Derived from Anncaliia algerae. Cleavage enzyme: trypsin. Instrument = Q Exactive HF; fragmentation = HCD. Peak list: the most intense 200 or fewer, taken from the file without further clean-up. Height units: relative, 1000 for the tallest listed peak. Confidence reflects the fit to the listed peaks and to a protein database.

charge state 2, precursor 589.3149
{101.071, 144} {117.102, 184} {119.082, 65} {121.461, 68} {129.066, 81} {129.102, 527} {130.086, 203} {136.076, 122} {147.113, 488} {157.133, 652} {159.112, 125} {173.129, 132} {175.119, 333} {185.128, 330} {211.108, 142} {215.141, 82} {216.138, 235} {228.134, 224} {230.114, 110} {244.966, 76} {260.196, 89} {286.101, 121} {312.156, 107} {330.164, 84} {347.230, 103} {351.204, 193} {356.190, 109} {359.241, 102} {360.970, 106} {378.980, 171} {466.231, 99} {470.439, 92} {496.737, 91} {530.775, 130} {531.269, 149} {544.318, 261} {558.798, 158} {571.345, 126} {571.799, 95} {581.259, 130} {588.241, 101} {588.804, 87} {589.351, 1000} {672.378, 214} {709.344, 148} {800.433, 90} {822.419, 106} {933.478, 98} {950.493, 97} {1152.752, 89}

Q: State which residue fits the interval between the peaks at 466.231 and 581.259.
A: Measured gap 115.028 versus residue mass 115.027: a match to aspartate (D).

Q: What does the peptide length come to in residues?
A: Peptide length = 10 residues.

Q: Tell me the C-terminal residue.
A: Lysine (K)

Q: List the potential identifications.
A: VQQLKDDGFK
Confidence in the match: confident, 99%

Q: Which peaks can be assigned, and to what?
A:
y1+ +K 147.113
y3+ +GF 351.204
y4+ +D 466.231
y5+ +D 581.259
y6+ +K 709.344
y7+ +L 822.419
y8+ +Q 950.493
b2+ +VQ 228.134
b3+ +Q 356.190
y1-H2O+ 129.102
y1-NH3+ 130.086
y8-NH3+ 933.478
y9-H2O++ 530.775
y9-NH3++ 531.269
b2-NH3+ 211.108
imm Q 101.071

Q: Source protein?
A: 60S ribosomal protein L12 (H312_00308, A0A059F503), residues 6 to 15.

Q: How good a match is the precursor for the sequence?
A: Error +1.2 ppm vs. calculated m/z 589.3142.

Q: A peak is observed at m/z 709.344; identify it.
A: m/z 709.344 = y6+; the last 6 residues (KDDGFK), charge 1+.